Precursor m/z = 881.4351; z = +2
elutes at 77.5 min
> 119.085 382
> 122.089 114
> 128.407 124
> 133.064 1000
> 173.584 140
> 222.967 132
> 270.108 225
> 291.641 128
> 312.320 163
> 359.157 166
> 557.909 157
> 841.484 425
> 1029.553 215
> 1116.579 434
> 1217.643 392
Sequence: ASEAWTSTSPNLLEQK
Probability: 0.90
Modifications: none; Chemical formula: C76H120N20O28; Monoisotopic mass: 1760.8581 Da; Precursor error: -1.4 ppm; Explained intensity: 44%; Backbone bonds with an ion: 5 of 15; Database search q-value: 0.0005; Precursor neutral mass: 1760.856 Da
Assignments: y7 = 841.484, y9 = 1029.553, y10 = 1116.579, y11 = 1217.643, b4 = 359.157, b3-H2O = 270.108

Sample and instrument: The biological material was derived from Arabidopsis thaliana. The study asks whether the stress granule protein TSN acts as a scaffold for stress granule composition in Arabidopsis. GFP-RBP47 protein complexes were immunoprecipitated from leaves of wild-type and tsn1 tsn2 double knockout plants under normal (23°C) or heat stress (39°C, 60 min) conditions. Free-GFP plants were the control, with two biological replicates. Sample details: material: leaf; extract: anti-GFP immunoprecipitate, on-bead tryptic digest. The enzyme used for digestion was trypsin. Data acquired on LTQ Orbitrap.